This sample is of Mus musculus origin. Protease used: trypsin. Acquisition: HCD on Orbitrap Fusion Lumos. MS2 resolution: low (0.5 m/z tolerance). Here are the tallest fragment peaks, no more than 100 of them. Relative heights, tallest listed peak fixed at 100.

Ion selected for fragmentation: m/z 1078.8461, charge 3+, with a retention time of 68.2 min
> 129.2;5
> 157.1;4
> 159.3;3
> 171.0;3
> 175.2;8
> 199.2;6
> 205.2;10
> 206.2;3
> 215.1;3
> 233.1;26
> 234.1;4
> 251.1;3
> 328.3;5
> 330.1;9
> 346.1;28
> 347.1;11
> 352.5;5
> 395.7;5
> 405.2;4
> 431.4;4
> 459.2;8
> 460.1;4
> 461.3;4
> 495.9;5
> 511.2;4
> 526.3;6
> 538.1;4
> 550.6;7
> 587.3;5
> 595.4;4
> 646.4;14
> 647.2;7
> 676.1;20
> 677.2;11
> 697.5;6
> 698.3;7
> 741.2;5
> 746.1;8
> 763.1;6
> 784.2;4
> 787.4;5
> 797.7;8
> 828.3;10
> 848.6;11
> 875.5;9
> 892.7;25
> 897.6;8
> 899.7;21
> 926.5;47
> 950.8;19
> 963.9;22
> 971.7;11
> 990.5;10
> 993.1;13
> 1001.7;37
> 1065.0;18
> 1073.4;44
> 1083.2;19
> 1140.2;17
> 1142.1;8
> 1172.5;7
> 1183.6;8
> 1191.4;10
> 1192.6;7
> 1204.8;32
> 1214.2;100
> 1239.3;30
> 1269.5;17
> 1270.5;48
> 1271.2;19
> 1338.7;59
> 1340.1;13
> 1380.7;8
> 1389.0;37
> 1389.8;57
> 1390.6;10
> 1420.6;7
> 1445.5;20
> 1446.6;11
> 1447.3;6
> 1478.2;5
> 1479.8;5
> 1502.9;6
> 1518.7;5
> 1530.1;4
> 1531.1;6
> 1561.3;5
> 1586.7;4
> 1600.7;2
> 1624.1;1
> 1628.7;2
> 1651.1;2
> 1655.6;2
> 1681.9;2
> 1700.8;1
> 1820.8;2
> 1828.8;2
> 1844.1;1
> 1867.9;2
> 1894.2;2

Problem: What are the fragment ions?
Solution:
y1+ +R 175.2
y10++ 676.1
y14++ 897.6
y18++ 1140.2
y20++ +MQ 1269.5
y21+++ +H 892.7
y22++ +T 1389.0
y22+++ 926.5
y23++ +I 1445.5
y23+++ 963.9
y24+++ +L 1001.7
b2+ +TM 233.1
b3+ +L 346.1
b4+ +I 459.2
b6+ +TH 697.5
b7+ +M 828.3
b20++ 1214.2
b21++ +N 1271.2
y1-H2O+ 157.1
b2-H2O+ 215.1
b3-H2O+ 328.3
b17-H2O++ 990.5
a2+ 205.2
a4+ 431.4

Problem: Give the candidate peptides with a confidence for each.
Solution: TMLITHMQDLQEVTQDLHYENFRSER (confidence 99%)

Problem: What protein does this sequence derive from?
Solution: Septin-2 (Septin2, P42208), residues 278 to 303.

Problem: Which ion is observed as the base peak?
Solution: Assignment for m/z 1214.2: b20++, i.e. the first 20 residues (TMLITHMQDLQEVTQDLHYE), charge 2+.